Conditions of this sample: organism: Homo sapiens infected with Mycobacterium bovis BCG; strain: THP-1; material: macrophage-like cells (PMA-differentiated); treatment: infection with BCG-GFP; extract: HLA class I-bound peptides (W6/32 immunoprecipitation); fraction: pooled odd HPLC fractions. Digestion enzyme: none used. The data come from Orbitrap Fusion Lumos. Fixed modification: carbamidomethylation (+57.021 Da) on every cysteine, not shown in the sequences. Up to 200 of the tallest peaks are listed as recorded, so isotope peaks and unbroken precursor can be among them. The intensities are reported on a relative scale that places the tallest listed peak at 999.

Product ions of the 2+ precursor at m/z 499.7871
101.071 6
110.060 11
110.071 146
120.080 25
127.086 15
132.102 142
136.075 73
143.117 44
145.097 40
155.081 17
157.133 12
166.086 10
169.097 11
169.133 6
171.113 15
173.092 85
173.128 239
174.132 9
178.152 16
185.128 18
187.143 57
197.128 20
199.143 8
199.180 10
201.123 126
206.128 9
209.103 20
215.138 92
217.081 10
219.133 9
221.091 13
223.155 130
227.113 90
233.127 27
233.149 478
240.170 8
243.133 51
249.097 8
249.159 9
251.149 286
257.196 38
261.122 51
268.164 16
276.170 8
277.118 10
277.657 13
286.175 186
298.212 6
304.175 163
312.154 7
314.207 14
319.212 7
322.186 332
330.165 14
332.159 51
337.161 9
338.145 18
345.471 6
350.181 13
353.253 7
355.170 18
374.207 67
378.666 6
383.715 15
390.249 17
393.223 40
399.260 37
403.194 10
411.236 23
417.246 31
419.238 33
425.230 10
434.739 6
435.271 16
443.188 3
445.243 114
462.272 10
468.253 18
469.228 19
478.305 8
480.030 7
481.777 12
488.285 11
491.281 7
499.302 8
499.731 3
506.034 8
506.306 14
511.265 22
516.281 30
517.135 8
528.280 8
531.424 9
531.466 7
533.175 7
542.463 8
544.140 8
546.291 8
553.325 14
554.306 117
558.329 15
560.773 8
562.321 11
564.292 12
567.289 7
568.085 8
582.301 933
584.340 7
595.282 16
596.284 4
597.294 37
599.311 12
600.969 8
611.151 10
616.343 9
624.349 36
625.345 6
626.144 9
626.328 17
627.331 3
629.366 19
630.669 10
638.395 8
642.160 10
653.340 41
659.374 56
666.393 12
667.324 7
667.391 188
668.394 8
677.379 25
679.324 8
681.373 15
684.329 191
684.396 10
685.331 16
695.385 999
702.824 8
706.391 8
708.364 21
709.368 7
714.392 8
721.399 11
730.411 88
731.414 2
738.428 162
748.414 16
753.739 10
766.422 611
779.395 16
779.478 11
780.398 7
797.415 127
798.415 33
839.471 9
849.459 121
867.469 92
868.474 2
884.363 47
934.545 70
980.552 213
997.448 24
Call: HLAPYLATL [0.99]
Molecular formula: C48H75N11O12
Theoretical neutral mass: 997.5597 Da
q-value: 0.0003
Protein: Mediator of RNA polymerase II transcription subunit 13-like (MED13L, Q71F56)
Interpreted peaks: 132.102 -> y(1) | 233.149 -> y(2) | 677.379 -> y(6) | 748.414 -> y(7) | 251.149 -> b(2) | 322.186 -> b(3) | 419.238 -> b(4) | 582.301 -> b(5) | 695.385 -> b(6) | 766.422 -> b(7) | 383.715 -> b(7)++ | 867.469 -> b(8) | 215.138 -> y(2)-H2O | 286.175 -> y(3)-H2O | 399.260 -> y(4)-H2O | 562.321 -> y(5)-H2O | 659.374 -> y(6)-H2O | 730.411 -> y(7)-H2O | 304.175 -> b(3)-H2O | 564.292 -> b(5)-H2O | 849.459 -> b(8)-H2O | 425.230 -> b(8)-H2O++ | 223.155 -> a(2) | 554.306 -> a(5) | 667.391 -> a(6) | 738.428 -> a(7) | 839.471 -> a(8) | 145.097 -> int. AT-CO | 155.081 -> int. AT-H2O | 157.133 -> int. LA-CO | 169.097 -> int. AP | 173.092 -> int. AT | 185.128 -> int. LA | 233.127 -> int. PY-CO | 261.122 -> int. PY | 332.159 -> int. APY | 374.207 -> int. PYL | 445.243 -> int. LAPY | 546.291 -> int. PYLAT | 110.071 -> imm. H | 136.075 -> imm. Y | 668.394 -> a(6) M+1 | 731.414 -> y(7)-H2O M+1 | 868.474 -> b(8) M+1